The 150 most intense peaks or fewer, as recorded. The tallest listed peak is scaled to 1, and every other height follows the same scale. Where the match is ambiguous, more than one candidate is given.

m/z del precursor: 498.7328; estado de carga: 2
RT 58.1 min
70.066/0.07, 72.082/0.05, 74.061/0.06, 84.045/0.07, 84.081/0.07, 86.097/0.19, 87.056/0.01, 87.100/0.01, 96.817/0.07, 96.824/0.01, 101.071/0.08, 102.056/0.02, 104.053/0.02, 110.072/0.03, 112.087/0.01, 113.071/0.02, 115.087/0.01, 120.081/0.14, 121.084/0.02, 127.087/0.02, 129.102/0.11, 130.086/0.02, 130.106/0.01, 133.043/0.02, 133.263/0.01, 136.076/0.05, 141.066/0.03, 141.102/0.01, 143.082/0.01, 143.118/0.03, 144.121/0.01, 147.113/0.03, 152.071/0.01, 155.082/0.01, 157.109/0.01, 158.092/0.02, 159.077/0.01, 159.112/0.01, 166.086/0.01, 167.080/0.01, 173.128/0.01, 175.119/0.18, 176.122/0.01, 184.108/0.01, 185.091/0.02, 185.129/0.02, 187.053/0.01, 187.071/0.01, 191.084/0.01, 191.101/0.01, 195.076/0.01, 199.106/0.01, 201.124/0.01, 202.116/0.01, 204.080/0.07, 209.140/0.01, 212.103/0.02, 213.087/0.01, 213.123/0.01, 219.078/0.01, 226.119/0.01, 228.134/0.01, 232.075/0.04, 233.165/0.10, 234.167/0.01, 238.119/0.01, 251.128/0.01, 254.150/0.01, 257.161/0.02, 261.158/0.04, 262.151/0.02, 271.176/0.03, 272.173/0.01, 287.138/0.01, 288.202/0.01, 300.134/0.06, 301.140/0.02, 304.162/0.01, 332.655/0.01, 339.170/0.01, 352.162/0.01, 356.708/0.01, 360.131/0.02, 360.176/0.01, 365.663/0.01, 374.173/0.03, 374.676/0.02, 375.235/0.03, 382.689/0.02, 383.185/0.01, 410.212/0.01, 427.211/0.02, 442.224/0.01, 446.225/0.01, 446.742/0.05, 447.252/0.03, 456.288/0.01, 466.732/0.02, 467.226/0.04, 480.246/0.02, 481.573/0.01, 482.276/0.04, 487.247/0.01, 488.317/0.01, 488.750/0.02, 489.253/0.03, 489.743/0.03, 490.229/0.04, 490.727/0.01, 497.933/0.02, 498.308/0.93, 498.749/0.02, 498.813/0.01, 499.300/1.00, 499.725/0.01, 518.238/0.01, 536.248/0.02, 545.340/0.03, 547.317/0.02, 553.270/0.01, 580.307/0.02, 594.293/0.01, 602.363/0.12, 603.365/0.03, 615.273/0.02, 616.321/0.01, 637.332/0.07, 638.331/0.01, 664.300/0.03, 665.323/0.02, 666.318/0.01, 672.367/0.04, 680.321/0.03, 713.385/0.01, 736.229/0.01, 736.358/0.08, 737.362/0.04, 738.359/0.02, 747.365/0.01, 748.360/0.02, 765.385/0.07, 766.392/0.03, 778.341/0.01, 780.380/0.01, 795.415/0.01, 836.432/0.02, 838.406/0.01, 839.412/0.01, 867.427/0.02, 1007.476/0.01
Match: C(+57.02)AQGLYER 0.99
Molecular formula: C41H65N13O14S
Calculated monoisotopic mass: 995.4495 Da
Mass error: +1.6 ppm
Explained intensity: 19%
Bonds covered: 7 of 7
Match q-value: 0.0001
Residues the ladder does not order: none
Interpreted peaks: 84.05 immonium E-H2O, 86.10 immonium L/I, 87.10 immonium L/I iso1, 101.07 immonium Q, 102.06 immonium E, 112.09 immonium R-NH3, 133.04 a1, 136.08 immonium Y, 157.11 y1-H2O, 158.09 y1-NH3, 175.12 y1, 176.12 y1 iso1, 204.08 a2, 232.08 b2, 287.14 y2-NH3, 304.16 y2, 360.13 b3, 467.23 y3, 580.31 y4, 637.33 y5, 638.33 y5 iso1, 747.37 y6-H2O, 748.36 y6-NH3, 765.39 y6, 766.39 y6 iso1, 836.43 y7

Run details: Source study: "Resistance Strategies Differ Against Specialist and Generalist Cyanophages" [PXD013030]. Sample details: organism: Synechococcus; treatment: uninfected. Digestion: trypsin. Instrument used: Q Exactive. Fragmentation used: HCD.